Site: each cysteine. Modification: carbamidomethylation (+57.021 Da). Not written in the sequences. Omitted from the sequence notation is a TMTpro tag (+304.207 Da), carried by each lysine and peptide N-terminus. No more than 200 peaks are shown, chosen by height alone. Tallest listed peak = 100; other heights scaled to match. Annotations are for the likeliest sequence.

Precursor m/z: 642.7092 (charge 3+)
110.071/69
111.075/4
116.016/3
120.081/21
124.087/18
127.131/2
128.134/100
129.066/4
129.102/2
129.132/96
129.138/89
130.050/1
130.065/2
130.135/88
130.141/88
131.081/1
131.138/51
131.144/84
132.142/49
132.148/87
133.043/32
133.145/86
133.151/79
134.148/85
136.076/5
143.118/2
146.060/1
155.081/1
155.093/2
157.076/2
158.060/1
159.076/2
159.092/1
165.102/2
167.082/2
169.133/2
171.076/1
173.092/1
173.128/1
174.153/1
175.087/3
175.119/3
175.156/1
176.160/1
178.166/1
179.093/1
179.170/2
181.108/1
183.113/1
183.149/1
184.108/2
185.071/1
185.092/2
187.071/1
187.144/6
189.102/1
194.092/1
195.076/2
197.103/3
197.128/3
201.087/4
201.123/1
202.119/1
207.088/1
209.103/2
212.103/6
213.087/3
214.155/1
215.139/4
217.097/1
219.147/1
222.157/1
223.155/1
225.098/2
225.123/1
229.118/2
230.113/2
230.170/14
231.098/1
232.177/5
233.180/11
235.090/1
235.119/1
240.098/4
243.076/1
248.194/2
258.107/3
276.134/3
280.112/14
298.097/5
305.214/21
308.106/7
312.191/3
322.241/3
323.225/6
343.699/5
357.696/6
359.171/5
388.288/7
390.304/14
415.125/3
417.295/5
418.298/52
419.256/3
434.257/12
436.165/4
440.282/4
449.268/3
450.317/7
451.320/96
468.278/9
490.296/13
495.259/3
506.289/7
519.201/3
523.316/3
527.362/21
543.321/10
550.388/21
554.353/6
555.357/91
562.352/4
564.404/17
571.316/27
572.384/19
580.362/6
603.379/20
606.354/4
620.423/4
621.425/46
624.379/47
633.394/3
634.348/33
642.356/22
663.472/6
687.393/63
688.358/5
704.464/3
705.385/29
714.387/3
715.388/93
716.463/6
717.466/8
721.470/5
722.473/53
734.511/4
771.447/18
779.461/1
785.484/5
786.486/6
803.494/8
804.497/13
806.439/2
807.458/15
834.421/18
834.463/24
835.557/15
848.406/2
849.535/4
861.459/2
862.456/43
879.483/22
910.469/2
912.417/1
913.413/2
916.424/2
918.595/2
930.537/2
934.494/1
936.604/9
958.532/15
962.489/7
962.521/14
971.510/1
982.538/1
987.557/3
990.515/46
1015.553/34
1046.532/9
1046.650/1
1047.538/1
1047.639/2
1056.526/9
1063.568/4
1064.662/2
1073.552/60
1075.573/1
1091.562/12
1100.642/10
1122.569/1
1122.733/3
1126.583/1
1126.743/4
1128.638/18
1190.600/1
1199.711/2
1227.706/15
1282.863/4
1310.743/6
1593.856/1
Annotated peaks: y1 +K (451.320), y2 +I (564.404), y3 +G (621.425), y4 +T (722.473), y5 +L (835.557), y6 +T (936.604), y7 +Q (1064.662), b1 +L (418.298), b2 +H (555.357), b3 +C (715.388), b4 +F (862.456), b5 +Q (990.515), b6 +T (1091.562), y4-H2O (704.464), y6-H2O (918.595), y7-H2O (1046.650), y7-NH3 (1047.639), b6-H2O (1073.552), a1 (390.304), a2 (527.362), a3 (687.393), a4 (834.463), a5 (962.521), a6 (1063.568), internal TG-CO (131.081), internal TG (159.076), internal TL-CO (187.144), internal TL-H2O (197.128), internal QT-CO (202.119), internal QT-H2O (212.103), internal TL (215.139), internal QT (230.113), internal FQ (276.134), internal CF-CO (280.112), internal HC (298.097), internal CF (308.106), internal CFQ (436.165), Imm-H (110.071), Imm-F (120.081), Imm-C(cam) (133.043), whole tag (305.214), reporter ion (127.131), reporter ion (128.134), reporter ion (129.132), reporter ion (129.138), reporter ion (130.135), reporter ion (130.141), reporter ion (131.138), reporter ion (131.144), reporter ion (132.142), reporter ion (132.148), reporter ion (133.145), reporter ion (133.151), reporter ion (134.148), Imm-H isotope (111.075)
Suggested sequence: LHCFQTLTGIK (secure, 99%)
Mods: only the fixed ones
Elemental formula: C75[13C]14H146N18[15N]4O22S
Calculated mass: 1925.1054 Da
Intensity explained: 70%
Bonds covered: 10 of 10
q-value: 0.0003
Precursor neutral mass: 1925.106 Da
Residues the ladder does not order: none

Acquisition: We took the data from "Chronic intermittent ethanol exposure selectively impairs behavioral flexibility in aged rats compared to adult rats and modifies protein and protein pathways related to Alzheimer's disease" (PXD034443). The biological source of the sample is Rattus norvegicus. Conditions of this sample: material: hippocampus; time: aged (70 weeks old at start); tmt mix: ethanol gavage and water gavage rats; fraction: 22. Cleavage enzyme: trypsin. Acquired on Q Exactive HF.